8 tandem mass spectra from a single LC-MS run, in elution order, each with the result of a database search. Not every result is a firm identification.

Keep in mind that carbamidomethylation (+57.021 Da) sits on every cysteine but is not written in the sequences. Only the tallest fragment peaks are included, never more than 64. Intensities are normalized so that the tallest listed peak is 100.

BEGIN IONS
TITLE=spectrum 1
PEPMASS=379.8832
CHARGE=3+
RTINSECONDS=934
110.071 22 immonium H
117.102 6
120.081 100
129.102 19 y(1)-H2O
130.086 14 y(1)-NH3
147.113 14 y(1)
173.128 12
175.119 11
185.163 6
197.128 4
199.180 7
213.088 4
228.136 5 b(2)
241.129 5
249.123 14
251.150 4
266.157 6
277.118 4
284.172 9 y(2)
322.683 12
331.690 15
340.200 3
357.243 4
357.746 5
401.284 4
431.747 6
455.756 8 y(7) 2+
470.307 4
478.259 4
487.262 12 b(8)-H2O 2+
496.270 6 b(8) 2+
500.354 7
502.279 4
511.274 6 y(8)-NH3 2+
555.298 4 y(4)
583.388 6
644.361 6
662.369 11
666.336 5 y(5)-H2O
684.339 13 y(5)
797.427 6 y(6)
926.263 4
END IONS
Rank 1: VQLIEDRHK
Certainty: 95%
Chemical formula: C49H84N16O15 | Monoisotopic mass: 1136.6302 Da | Mass error: -2.1 ppm | Organism: Mus musculus | Order not fixed by the main ion series: V1-Q2, D6-R7

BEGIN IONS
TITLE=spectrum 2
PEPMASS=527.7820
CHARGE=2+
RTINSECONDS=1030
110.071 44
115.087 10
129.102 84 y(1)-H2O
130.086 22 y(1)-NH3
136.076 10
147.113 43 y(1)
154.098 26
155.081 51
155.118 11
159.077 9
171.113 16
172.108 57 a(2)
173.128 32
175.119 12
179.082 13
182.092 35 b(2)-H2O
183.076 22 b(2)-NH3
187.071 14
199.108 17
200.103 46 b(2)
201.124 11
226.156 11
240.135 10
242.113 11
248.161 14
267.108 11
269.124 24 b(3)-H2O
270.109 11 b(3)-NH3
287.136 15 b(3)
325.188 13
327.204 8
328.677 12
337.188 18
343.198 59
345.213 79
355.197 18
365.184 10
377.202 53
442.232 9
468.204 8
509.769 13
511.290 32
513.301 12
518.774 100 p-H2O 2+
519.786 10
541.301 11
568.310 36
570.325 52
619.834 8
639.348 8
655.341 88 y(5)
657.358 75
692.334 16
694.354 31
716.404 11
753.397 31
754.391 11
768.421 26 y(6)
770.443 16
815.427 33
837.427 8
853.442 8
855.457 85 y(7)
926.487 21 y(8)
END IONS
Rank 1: QASLDFFVK
Certainty: 90%
Chemical formula: C50H75N11O14 | Monoisotopic mass: 1053.5495 Da | Mass error: -0.0 ppm | Organism: Homo sapiens | Order not fixed by the main ion series: D5-V8

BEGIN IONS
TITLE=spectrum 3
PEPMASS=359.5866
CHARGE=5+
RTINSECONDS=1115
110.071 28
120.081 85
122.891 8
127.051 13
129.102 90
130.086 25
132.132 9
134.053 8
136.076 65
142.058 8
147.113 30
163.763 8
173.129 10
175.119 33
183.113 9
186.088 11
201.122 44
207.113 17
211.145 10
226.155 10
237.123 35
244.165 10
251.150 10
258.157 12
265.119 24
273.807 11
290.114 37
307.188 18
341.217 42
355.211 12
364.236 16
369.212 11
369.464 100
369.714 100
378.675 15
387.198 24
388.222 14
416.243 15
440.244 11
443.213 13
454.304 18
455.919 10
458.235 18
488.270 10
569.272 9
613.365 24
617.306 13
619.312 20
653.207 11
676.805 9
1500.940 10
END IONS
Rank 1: none found

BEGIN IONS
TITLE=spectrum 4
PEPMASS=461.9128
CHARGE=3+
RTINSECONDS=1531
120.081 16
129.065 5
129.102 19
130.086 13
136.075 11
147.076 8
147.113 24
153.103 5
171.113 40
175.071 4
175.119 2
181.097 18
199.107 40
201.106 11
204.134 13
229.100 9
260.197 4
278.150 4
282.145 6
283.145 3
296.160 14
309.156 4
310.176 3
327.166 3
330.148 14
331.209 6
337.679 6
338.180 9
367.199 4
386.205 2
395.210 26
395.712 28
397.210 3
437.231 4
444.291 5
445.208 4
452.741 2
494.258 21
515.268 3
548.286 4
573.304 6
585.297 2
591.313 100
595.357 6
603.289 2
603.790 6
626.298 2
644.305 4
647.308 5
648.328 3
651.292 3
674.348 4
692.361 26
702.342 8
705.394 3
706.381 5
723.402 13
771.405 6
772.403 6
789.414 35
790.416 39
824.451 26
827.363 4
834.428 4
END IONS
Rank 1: unknown
Part of the spectrum fits: MPTPPSYK (2+), giving y(1) = 147.113 | b(2) = 229.100 | y(2) = 310.176 | b(3) = 330.148 | y(3) = 397.210 | y(4) = 494.258 | y(5) = 591.313 | y(6) = 692.361 | y(7) = 789.414

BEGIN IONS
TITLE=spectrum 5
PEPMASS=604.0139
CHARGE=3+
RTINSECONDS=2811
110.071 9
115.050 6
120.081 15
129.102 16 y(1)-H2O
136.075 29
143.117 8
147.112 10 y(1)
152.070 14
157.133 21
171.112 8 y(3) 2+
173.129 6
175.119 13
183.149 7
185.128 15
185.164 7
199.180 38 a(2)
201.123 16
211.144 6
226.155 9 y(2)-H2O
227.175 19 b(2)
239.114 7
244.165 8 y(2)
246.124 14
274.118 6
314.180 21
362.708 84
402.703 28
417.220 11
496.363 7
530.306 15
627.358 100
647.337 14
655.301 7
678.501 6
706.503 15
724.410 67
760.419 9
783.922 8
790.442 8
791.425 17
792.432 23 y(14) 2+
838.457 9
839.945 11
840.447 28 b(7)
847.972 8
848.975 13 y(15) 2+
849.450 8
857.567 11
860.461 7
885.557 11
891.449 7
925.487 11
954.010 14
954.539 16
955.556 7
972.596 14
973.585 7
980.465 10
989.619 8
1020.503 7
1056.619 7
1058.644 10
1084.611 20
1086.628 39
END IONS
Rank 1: ILEQERAIM(ox)LGAKPPK
Certainty: 75%

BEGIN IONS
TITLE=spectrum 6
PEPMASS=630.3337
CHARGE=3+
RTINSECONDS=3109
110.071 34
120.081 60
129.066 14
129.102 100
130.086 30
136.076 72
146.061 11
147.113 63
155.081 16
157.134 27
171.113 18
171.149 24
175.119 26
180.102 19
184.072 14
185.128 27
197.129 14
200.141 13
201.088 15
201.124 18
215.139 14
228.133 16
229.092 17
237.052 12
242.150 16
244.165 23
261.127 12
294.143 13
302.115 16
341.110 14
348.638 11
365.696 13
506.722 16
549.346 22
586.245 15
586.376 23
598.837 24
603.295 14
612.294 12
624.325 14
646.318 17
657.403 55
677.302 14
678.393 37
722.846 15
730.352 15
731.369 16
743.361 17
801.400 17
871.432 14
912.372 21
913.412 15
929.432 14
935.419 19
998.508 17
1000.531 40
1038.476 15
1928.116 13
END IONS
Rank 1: unassigned

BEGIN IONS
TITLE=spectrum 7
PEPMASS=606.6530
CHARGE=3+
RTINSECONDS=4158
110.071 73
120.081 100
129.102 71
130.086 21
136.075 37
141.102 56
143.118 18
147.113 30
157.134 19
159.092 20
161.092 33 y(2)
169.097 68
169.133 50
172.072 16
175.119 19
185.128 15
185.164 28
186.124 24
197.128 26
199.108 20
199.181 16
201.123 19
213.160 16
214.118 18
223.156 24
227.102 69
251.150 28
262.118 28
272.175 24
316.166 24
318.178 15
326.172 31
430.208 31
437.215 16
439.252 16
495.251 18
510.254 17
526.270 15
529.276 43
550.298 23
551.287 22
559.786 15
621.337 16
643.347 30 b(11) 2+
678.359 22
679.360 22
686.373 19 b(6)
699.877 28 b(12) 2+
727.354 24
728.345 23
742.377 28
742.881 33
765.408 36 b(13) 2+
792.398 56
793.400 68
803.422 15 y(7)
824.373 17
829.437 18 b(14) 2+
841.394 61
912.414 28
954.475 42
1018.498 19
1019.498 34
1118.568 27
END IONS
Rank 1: KLSEVEESINRLMQAA
Certainty: 75%

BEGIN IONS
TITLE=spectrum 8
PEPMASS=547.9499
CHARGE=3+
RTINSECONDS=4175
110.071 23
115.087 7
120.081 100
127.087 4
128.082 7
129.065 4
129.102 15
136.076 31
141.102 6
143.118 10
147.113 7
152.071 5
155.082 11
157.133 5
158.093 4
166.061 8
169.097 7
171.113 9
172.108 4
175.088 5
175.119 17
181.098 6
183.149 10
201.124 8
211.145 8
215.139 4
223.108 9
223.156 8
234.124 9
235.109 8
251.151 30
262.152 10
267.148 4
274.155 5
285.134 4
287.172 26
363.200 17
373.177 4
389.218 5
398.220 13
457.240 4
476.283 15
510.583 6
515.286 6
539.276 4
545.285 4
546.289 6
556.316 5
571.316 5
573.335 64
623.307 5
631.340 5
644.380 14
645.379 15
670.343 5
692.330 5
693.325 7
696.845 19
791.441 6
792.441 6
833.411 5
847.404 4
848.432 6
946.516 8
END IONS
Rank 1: no reliable match

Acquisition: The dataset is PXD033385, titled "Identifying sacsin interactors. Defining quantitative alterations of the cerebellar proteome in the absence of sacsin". The study covers Homo sapiens and Mus musculus. Sample details: strain: C57BL/6; material: cerebellum; genotype: wild type; extract: whole tissue lysate (8 M urea); method: Orbitrap Exploris 480. enzyme=trypsin. How were the ions fragmented? By HCD.